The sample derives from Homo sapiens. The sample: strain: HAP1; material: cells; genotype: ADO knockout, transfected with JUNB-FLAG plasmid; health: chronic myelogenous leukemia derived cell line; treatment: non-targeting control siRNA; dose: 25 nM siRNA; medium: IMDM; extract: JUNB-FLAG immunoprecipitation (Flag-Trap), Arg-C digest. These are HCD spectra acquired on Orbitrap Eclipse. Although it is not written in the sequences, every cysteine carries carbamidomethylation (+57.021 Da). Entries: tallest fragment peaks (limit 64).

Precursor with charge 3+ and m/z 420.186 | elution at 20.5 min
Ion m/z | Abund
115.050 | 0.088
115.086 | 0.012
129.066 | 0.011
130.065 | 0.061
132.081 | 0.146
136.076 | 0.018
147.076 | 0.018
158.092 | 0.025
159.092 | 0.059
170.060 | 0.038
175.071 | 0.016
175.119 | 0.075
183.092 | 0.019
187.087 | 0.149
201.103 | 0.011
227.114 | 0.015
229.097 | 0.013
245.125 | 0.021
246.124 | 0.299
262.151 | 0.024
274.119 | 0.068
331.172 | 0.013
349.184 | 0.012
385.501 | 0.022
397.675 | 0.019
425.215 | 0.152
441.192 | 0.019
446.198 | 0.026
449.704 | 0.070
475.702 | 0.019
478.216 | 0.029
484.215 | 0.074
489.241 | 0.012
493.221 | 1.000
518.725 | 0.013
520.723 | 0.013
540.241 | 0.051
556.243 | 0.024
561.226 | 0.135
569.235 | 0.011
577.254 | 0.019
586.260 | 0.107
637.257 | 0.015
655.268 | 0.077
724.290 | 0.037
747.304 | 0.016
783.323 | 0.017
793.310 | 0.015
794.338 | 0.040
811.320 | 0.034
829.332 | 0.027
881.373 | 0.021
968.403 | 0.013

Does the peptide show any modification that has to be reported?
The answer is no.

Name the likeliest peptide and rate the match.
SWSSRDDYSR [confident, 99%]

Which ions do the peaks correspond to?
493.221 -> y(8)++; 246.124 -> a(2); 425.215 -> y(3); 586.260 -> y(9)++; 655.268 -> y(5); 175.119 -> y(1); 484.215 -> y(8)-H2O++; 449.704 -> y(7)++; 274.119 -> b(2); 159.092 -> imm(W); 540.241 -> y(4); 794.338 -> y(6)-NH3; 446.198 -> internal SSRD; 158.092 -> y(1)-NH3; 262.151 -> y(2); 881.373 -> y(7)-NH3; 245.125 -> y(2)-NH3; 577.254 -> y(9)-H2O++; 441.192 -> y(7)-NH3++; 397.675 -> y(6)-NH3++; 147.076 -> internal SS-CO; 136.076 -> imm(Y); 175.071 -> internal SS; 637.257 -> y(5)-H2O; 331.172 -> internal SSR; 968.403 -> y(8)-NH3

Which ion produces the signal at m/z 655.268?
The annotation at m/z 655.268 is y(5), which stands for the last 5 residues (DDYSR), charge 1+.

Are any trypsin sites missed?
n = 1; after R5.

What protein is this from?
Eukaryotic translation initiation factor 4B (EIF4B, P23588), residues 309 to 318.

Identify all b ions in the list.
b2.